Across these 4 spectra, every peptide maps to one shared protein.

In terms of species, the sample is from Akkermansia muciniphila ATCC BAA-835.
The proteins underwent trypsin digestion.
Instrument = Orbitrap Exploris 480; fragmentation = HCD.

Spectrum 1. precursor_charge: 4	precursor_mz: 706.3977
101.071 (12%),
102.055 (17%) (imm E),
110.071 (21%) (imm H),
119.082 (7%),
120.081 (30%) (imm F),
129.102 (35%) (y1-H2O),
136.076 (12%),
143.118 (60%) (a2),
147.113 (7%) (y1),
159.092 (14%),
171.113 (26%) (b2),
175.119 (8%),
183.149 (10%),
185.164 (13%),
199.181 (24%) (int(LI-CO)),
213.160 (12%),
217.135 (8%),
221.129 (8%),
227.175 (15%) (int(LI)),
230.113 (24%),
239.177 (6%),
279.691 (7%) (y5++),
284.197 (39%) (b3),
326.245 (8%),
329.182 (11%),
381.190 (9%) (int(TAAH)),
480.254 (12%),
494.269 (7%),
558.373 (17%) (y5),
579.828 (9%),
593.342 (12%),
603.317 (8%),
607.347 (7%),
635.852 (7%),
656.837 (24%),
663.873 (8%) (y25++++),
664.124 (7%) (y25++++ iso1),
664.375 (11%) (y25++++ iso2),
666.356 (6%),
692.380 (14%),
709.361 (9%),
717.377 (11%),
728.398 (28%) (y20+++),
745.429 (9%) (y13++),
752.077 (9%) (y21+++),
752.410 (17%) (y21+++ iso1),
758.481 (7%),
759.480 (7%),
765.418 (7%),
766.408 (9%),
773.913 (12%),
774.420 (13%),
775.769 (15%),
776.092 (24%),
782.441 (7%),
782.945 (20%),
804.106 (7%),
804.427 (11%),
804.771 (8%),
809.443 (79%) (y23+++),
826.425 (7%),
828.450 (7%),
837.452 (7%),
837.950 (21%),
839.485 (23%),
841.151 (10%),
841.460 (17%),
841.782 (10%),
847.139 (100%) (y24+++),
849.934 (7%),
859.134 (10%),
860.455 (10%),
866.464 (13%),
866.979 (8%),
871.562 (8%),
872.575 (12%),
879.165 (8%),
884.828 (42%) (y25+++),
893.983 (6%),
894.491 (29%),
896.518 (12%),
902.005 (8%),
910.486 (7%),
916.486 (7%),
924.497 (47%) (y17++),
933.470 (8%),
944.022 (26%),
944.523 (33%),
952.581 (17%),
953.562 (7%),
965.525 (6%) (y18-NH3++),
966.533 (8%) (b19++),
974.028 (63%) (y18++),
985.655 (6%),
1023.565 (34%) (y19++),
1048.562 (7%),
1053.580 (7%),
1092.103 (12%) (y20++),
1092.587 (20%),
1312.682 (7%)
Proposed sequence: GLILTAAHVVGGDEIMRVVFADGRVVK
Assignment confidence: almost certain, 99%

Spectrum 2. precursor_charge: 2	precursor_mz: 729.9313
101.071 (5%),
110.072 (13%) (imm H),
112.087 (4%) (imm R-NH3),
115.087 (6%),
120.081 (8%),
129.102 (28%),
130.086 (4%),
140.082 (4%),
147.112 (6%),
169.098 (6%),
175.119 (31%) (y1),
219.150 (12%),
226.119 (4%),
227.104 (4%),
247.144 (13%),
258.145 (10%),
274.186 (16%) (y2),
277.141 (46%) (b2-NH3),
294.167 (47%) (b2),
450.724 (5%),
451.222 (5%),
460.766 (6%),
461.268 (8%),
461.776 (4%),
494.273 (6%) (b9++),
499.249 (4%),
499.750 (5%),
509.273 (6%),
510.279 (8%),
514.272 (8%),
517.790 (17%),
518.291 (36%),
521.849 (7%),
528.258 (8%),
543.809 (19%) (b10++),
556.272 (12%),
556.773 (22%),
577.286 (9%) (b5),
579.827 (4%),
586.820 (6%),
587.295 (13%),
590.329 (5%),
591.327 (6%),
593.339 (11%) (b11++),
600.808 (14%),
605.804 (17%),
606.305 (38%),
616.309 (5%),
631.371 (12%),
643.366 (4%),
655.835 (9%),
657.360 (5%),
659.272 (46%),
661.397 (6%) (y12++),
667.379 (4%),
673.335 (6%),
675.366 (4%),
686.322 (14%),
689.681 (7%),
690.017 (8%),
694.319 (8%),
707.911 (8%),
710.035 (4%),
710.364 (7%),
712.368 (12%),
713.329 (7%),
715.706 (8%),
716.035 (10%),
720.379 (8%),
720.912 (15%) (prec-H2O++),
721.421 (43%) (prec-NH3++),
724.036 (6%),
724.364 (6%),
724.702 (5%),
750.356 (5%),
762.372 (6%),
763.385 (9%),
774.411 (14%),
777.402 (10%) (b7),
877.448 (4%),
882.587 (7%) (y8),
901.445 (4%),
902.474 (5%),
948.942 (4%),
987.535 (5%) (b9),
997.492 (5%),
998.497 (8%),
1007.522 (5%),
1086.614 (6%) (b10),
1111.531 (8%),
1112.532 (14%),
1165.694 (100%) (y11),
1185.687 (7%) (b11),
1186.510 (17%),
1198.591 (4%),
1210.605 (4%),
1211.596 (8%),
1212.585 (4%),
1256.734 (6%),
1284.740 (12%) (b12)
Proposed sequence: HRPGETVPLVVVR
Assignment confidence: almost certain, 99%

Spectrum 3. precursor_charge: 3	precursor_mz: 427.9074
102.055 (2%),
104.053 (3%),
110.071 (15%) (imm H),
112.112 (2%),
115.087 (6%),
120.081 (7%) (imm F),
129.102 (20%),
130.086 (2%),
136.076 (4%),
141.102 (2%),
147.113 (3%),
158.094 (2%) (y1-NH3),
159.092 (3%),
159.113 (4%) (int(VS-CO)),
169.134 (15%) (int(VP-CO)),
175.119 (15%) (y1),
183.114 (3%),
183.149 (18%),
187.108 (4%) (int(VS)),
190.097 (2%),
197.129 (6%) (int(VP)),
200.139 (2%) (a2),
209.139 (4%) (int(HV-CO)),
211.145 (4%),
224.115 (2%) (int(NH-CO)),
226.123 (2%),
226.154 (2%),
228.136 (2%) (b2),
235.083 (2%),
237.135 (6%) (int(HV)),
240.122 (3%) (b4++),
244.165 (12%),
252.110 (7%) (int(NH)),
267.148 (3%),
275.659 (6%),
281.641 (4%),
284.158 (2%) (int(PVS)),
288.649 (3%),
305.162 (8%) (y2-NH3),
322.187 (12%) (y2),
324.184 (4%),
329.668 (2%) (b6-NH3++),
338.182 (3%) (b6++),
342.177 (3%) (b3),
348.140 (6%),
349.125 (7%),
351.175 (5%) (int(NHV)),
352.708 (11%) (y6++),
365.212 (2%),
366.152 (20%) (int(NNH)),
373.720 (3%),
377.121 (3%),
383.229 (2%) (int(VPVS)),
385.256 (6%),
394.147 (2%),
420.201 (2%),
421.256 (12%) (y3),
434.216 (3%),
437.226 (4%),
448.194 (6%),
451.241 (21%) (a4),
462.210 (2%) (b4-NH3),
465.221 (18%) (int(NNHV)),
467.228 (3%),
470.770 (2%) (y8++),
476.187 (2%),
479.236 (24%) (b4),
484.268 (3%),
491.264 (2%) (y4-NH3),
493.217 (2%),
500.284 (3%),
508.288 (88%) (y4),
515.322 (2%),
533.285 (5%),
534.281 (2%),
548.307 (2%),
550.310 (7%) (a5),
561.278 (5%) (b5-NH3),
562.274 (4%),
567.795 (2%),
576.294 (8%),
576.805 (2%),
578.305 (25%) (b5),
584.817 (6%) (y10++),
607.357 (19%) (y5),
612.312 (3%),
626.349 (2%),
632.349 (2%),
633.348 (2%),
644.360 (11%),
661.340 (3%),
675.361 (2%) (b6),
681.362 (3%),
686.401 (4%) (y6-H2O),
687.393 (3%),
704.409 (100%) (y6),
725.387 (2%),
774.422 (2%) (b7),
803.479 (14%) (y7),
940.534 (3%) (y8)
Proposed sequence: INNHVPVSVFR
Assignment confidence: almost certain, 99%

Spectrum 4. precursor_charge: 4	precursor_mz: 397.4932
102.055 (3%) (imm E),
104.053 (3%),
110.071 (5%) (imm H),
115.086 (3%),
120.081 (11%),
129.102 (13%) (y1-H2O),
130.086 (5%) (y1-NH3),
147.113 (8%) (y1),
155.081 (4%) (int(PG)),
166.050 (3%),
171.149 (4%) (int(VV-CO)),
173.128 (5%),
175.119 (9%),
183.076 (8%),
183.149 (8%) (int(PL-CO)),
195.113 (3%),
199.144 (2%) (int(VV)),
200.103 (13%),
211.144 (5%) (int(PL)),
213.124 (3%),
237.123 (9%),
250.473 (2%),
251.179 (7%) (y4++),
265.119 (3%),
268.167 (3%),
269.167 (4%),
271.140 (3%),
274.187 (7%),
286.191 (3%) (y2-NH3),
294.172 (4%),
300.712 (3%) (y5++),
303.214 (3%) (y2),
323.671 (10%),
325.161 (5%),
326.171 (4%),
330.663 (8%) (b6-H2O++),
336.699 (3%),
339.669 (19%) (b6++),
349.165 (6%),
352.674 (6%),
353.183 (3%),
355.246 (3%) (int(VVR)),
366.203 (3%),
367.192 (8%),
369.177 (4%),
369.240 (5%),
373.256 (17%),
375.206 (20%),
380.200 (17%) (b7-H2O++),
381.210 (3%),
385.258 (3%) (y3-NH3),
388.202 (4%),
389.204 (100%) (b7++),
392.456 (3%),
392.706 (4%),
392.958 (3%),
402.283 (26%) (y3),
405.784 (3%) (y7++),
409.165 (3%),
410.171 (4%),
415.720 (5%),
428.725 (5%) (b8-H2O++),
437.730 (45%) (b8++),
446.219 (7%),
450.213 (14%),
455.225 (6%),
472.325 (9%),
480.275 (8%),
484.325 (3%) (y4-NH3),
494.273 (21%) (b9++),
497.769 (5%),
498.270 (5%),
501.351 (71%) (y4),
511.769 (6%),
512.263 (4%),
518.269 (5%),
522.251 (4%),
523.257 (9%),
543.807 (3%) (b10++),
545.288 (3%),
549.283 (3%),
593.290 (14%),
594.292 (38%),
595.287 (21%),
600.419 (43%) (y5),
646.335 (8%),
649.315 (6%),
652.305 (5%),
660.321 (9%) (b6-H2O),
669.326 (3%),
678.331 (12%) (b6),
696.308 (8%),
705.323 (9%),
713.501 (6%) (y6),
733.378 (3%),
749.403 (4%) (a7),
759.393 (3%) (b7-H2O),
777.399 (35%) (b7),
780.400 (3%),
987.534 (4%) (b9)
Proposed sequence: HRPGETVPLVVVRK
Assignment confidence: almost certain, 99%

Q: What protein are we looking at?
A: Peptidase S1 and S6 chymotrypsin/Hap (Amuc_0176, B2ULX6).

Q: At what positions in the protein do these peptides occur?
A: GLILTAAHVVGGDEIMRVVFADGRVVK (67-93), INNHVPVSVFR (199-209), HRPGETVPLVVVR (293-305), HRPGETVPLVVVRK (293-306).

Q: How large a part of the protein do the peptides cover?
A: They cover 16% of the protein, 52 of its 334 residues.